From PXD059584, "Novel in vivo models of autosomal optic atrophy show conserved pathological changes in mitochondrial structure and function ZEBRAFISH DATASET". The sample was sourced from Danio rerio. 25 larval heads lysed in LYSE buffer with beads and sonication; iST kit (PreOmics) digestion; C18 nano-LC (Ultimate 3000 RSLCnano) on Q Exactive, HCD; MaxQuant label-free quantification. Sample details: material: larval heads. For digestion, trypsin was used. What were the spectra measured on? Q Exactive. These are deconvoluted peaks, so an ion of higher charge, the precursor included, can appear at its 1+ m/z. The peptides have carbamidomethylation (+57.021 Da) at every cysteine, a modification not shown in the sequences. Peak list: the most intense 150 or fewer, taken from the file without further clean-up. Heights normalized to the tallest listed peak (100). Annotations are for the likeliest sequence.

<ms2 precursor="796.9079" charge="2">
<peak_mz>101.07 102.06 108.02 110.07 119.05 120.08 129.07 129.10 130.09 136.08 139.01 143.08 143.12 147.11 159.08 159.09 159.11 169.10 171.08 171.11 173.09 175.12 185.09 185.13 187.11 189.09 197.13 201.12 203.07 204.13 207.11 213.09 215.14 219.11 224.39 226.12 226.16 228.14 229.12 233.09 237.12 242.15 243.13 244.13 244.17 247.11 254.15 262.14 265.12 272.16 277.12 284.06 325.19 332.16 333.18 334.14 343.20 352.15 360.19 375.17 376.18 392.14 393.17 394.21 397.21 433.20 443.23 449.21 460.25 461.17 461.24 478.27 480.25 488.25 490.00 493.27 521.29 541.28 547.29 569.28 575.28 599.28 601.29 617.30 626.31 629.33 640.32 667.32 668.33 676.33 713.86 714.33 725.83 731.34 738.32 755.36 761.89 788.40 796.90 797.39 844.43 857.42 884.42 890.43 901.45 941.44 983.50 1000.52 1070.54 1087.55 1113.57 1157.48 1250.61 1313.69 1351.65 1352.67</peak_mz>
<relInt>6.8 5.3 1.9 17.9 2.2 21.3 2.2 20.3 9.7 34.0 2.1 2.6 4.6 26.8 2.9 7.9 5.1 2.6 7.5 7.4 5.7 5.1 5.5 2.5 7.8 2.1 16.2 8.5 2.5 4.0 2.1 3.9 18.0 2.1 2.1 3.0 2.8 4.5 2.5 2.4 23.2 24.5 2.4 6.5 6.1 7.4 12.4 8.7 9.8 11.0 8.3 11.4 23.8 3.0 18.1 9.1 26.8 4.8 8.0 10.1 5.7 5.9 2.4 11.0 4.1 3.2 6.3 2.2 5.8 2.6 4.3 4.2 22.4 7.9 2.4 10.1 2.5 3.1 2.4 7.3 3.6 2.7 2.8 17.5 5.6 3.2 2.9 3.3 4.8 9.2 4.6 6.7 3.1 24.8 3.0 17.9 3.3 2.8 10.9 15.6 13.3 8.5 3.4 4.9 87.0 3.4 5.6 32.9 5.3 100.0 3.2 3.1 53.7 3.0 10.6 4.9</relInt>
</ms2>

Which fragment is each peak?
[(147.11, "y1 +K"), (262.14, "y2 +D"), (333.18, "y3 +A"), (480.25, "y4 +F"), (617.30, "y5 +H"), (731.34, "y6 +N"), (844.43, "y7 +I"), (901.45, "y8 +G"), (1000.52, "y9 +V"), (1087.55, "y10 +S"), (1250.61, "y11 +Y"), (1351.65, "y12 +T"), (676.33, "y12(2+)"), (129.07, "b2 +AG"), (242.15, "b3 +L"), (343.20, "b4 +T"), (1113.57, "b11"), (129.10, "y1-18"), (130.09, "y1-17"), (244.13, "y2-18"), (714.33, "y6-17"), (884.42, "y8-17"), (667.32, "y12-18(2+)"), (325.19, "b4-18"), (488.25, "b5-18"), (575.28, "b6-18"), (101.07, "a2"), (796.90, "precursor(2+)"), (143.12, "int. GL-28"), (159.11, "int. SV-28"), (169.10, "int. SV-18"), (171.11, "int. GL"), (187.11, "int. SV"), (197.13, "int. LT-18"), (215.14, "int. LT"), (219.11, "int. FA"), (228.14, "int. IN"), (237.12, "int. TY-28"), (247.11, "int. TY-18"), (254.15, "int. GLT-18"), (265.12, "int. TY"), (272.16, "int. GLT"), (334.14, "int. FAD"), (352.15, "int. TYS"), (110.07, "imm H"), (120.08, "imm F"), (136.08, "imm Y")]

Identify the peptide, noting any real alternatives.
AGLTYSVGINHFADK
Assignment confidence: 0.99

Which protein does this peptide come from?
Zgc:123103 (zgc:123103, Q3B7G2), residues 278 to 292 (shared; other genes: 3).

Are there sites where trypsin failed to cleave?
No missed sites.

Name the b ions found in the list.
b2, b3, b4 and b11.

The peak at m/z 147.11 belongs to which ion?
m/z 147.11 is assigned as y1, that is, the last residue (K), charge 1+.